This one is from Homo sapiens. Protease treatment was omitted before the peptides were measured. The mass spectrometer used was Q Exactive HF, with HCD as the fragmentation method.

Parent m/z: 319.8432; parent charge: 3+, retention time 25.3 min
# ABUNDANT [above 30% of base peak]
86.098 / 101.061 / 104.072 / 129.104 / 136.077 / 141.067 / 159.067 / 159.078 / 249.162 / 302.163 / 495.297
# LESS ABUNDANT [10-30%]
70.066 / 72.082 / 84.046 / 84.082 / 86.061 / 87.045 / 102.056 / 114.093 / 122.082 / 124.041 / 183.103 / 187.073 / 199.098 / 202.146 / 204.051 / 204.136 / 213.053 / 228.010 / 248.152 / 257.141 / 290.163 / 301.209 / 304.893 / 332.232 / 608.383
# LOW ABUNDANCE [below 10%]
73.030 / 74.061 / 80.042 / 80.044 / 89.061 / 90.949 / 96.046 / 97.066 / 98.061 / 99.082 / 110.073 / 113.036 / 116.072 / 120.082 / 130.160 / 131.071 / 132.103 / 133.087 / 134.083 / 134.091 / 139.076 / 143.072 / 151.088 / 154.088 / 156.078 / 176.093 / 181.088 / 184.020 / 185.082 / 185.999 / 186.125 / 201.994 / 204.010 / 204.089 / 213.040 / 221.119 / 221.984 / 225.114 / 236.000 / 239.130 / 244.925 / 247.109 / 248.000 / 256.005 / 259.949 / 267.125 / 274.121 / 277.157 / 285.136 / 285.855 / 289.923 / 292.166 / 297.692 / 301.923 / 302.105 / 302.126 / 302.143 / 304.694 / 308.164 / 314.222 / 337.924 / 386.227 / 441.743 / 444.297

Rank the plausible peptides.
GEYIYKGK (near certain)

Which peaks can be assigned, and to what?
74.06 is y1++ | 204.14 is y2 | 332.23 is y3 | 495.30 is y4 | 248.15 is y4++ | 608.38 is y5 | 304.69 is y5++ | 386.23 is y6++ | 187.07 is b2 | 129.10 is y1-H2O | 186.13 is y2-H2O | 314.22 is y3-H2O | 441.74 is y7-H2O++ | 159.08 is a2 | 84.05 is immonium E-H2O | 84.08 is immonium K-NH3 | 86.10 is immonium L/I | 102.06 is immonium E | 136.08 is immonium Y

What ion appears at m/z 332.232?
Identity of m/z 332.232: y3 - the last 3 residues (KGK), charge 1+.

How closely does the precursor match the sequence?
The theoretical value, m/z 319.8395, yields a relative error of +11.5 ppm.

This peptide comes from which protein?
Splicing factor YJU2 (YJU2, Q9BW85), residues 47 to 54.